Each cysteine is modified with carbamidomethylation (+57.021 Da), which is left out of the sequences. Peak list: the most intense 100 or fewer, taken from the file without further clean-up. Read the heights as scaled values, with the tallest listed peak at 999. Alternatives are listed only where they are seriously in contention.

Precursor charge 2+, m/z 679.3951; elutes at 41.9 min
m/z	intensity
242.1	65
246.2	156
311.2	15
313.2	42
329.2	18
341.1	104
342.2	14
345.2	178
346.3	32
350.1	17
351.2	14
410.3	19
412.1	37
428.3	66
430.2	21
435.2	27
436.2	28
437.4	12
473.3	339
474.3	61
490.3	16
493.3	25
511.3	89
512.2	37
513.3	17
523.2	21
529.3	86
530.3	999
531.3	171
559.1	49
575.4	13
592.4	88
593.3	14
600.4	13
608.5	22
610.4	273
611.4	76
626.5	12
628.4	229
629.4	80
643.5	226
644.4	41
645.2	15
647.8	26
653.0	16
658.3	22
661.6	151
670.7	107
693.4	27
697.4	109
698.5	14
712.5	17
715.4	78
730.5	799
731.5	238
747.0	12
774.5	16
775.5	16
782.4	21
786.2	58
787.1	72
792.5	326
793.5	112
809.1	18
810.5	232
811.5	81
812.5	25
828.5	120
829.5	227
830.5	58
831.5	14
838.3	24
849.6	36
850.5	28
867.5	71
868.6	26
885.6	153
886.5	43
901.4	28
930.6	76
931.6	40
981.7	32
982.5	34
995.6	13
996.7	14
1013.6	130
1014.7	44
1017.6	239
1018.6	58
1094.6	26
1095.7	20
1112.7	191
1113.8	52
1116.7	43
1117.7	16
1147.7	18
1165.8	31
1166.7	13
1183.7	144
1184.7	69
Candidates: {"AAVVSTVSLGQVAR": "high, 99%"}
Modifications: none; Mass error: +2.3 ppm; From protein: Ribonuclease 3 (rnc, U1GER9); Taxon: Cutibacterium granulosum; Precursor neutral mass: 1356.776 Da
Fragment matches: {"242.1": "b3", "246.2": "y2", "341.1": "b4", "345.2": "y3", "428.3": "b5", "473.3": "y4", "474.3": "y4 isotope", "511.3": "b6-H2O", "529.3": "b6", "530.3": "y5", "531.3": "y5 isotope", "608.5": "y12²⁺", "610.4": "b7-H2O", "611.4": "b7-H2O isotope", "628.4": "b7", "629.4": "b7 isotope", "643.5": "y6", "644.4": "y6 isotope", "670.7": "p-H2O²⁺", "697.4": "b8-H2O", "698.5": "b8-H2O isotope", "715.4": "b8", "730.5": "y7", "731.5": "y7 isotope", "810.5": "b9-H2O", "811.5": "b9-H2O isotope", "828.5": "b9", "829.5": "y8", "830.5": "y8 isotope", "867.5": "b10-H2O", "868.6": "b10-H2O isotope", "885.6": "b10", "886.5": "b10 isotope", "930.6": "y9", "931.6": "y9 isotope", "1013.6": "b11", "1014.7": "b11 isotope", "1017.6": "y10", "1018.6": "y10 isotope", "1112.7": "b12", "1113.8": "b12 isotope", "1116.7": "y11", "1117.7": "y11 isotope", "1183.7": "b13", "1184.7": "b13 isotope"}

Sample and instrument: Species sampled: Cutibacterium granulosum DSM 20700. Digestion was done with trypsin. Spectra were recorded on Orbitrap Fusion Lumos using CID fragmentation. Low-resolution MS/MS; allow 0.5 m/z on fragment masses.